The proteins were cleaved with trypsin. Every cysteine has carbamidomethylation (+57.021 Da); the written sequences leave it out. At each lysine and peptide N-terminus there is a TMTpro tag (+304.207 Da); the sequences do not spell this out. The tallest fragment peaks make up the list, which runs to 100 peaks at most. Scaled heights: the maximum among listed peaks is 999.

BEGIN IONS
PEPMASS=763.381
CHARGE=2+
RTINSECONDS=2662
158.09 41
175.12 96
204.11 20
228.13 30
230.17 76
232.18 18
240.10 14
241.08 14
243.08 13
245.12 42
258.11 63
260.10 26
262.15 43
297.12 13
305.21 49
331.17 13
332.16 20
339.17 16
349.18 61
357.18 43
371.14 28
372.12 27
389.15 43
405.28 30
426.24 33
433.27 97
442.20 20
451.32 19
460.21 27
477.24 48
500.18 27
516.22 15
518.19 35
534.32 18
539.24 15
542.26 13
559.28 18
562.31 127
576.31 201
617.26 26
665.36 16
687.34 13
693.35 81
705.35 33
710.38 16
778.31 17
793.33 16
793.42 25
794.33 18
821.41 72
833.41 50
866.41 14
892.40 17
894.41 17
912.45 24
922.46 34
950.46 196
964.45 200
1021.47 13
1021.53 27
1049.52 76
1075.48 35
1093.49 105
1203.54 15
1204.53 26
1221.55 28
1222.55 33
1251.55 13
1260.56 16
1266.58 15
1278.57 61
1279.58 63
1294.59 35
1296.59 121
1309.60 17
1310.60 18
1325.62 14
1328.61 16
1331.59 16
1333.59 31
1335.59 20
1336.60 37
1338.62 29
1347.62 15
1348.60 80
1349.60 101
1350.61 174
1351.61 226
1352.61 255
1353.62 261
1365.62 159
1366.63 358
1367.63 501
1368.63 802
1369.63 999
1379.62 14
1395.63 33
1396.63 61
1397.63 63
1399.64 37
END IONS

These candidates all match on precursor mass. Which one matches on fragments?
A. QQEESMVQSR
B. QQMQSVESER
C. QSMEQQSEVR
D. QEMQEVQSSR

Best fit: D
Number of matched b and y ions: 4 for A, 3 for B, 3 for C and 15 for D.

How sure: almost certain, 99%
Annotated peaks: 175.12 -> y_1 +R, 262.15 -> y_2 +S, 349.18 -> y_3 +S, 477.24 -> y_4 +Q, 576.31 -> y_5 +V, 705.35 -> y_6 +E, 833.41 -> y_7 +Q, 964.45 -> y_8 +M, 1093.49 -> y_9 +E, 433.27 -> b_1 +Q, 562.31 -> b_2 +E, 693.35 -> b_3 +M, 821.41 -> b_4 +Q, 950.46 -> b_5 +E, 1049.52 -> b_6 +V, 158.09 -> y_1-NH3, 245.12 -> y_2-NH3, 331.17 -> y_3-H2O, 332.16 -> y_3-NH3, 460.21 -> y_4-NH3, 559.28 -> y_5-NH3, 687.34 -> y_6-H2O, 1075.48 -> y_9-H2O, 405.28 -> a_1, 534.32 -> a_2, 665.36 -> a_3, 793.42 -> a_4, 922.46 -> a_5, 1021.53 -> a_6, 339.17 -> internal QEV-H2O, 357.18 -> internal QEV, 371.14 -> internal EMQ-H2O, 389.15 -> internal EMQ, 518.19 -> internal EMQE, 305.21 -> cleaved tag